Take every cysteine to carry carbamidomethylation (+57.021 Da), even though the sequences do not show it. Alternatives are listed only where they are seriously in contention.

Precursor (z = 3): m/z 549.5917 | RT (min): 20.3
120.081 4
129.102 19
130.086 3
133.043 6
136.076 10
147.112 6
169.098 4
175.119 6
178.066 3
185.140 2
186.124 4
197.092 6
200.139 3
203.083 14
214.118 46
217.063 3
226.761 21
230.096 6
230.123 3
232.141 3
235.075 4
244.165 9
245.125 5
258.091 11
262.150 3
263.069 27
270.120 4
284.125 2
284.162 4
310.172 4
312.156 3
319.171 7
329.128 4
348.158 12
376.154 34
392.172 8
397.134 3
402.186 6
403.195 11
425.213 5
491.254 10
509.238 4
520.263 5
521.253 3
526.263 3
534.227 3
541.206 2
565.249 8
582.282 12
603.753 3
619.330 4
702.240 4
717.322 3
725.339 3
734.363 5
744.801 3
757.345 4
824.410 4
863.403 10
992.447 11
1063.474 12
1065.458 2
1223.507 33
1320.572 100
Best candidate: VNIPCAEEDVKCGR, 0.99
Calculated mass: 1645.7552 Da | Intensity explained: 50% | Backbone bonds with an ion: 12 of 13 | From protein: Snake venom metalloproteinase (A0A1L8D691) | Location: 546-559 | Peptide ends: one end was not made by the enzyme | Order not fixed by the main ion series: V1-N2
Identified fragments:
mz,ion
175.119,y1
232.141,y2
392.172,y3
520.263,y4
619.330,y5
310.172,y5 2+
734.363,y6
863.403,y7
992.447,y8
1063.474,y9
1223.507,y10
1320.572,y11
717.322,y12 2+
214.118,b2
603.753,y10-NH3 2+
197.092,b2-NH3
186.124,a2
230.096,internal-PC-CO
258.091,internal-PC
329.128,internal-PCA
702.240,internal-PCAEED
133.043,imm. C(cam)

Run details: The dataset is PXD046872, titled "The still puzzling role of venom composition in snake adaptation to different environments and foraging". Venoms from five sympatric pit viper species (Bothrocophias hyoprora, Bothrops taeniatus, Bothrops bilineatus smaragdinus, Bothrops brazili, Bothrops atrox) collected in the wild in the Amazon rainforest were compared. The aim was to see whether venom composition relates to arboreal versus terrestrial habitat or to species dispersal. Venom gland transcriptomes served as the database for shotgun proteomics of venoms pooled per species, each injected three times. Conditions of this sample: material: venom (pooled per species); extract: in-solution tryptic digest (FASP); setting: wild-caught, Amazon rainforest. Enzymatic digestion was performed using trypsin. Measurements were performed with Orbitrap Exploris 480 as the instrument.